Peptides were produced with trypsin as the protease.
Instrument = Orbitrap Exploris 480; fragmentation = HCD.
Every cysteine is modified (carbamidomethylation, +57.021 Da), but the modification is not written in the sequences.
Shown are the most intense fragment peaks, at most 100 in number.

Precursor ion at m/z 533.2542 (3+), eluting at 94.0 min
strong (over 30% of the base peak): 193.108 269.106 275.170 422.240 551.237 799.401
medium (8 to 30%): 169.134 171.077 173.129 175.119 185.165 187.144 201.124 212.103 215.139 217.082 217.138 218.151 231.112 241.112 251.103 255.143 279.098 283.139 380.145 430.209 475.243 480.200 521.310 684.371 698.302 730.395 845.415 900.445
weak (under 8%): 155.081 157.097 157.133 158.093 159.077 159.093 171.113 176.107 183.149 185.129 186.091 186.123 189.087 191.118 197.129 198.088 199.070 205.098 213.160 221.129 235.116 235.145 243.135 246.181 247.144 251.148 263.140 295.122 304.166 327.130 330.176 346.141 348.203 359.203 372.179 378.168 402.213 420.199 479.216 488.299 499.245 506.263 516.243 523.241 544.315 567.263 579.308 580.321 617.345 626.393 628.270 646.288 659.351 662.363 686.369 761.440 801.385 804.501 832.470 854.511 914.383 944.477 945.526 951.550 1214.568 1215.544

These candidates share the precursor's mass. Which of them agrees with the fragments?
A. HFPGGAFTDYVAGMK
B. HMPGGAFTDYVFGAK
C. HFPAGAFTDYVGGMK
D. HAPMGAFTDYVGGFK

Option B: HMPGGAFTDYVFGAK.

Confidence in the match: high, 99%
Peak identities: 155.081: internal-PG, 189.087: internal-TD-CO, 199.070: internal-TD-H2O, 201.124: y2-NH3, 205.098: internal-FG, 212.103: internal-PGG, 217.082: internal-TD, 218.151: y2, 235.145: internal-YV-CO, 241.112: a2, 247.144: internal-VF, 251.103: internal-DY-CO, 263.140: internal-YV, 269.106: b2, 275.170: y3, 279.098: internal-DY, 283.139: internal-PGGA, 304.166: internal-VFG, 378.168: internal-DYV, 380.145: internal-TDY, 422.240: y4, 430.209: internal-PGGAF, 479.216: internal-TDYV, 480.200: b5, 521.310: y5, 523.241: a6, 551.237: b6, 684.371: y6, 698.302: b7, 799.401: y7, 900.445: y8, 914.383: b9, 1214.568: y12-H2O